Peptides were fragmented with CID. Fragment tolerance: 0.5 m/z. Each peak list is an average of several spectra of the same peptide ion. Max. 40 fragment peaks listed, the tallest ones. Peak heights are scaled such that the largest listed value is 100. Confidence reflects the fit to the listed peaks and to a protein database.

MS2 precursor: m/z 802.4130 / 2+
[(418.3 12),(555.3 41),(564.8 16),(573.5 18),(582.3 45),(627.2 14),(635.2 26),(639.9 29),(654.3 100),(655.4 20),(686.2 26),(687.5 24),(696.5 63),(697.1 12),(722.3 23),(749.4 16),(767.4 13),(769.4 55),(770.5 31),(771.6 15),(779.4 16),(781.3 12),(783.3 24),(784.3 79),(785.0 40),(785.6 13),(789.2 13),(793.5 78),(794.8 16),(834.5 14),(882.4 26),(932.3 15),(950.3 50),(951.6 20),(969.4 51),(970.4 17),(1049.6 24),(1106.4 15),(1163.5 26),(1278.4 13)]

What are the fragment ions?
  654.3 y5
  793.5 prec-H2O++
  696.5 y12++
  769.4 y6
  969.4 y8
  950.3 b9
  582.3 y10++
  555.3 y4
  770.5 y6 isotope
  639.9 y11++
  635.2 b6
  882.4 y7
  1163.5 y10
  1049.6 b10
  722.3 b7
  655.4 y5 isotope
  970.4 y8 isotope
  932.3 b9-H2O
  1106.4 y9
  1278.4 y11
  418.3 y3

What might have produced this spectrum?
LVIDGHSIDVHNER (very strong, 99%)

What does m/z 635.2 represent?
m/z 635.2 represents b6, namely the first 6 residues (LVIDGH), charge 1+.

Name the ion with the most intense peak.
Ion y5 is the peak at m/z 654.3: the last 5 residues (VHNER), charge 1+.

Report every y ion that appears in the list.
y3, y4, y5, y6, y7, y8, y9, y10, y11 and y12.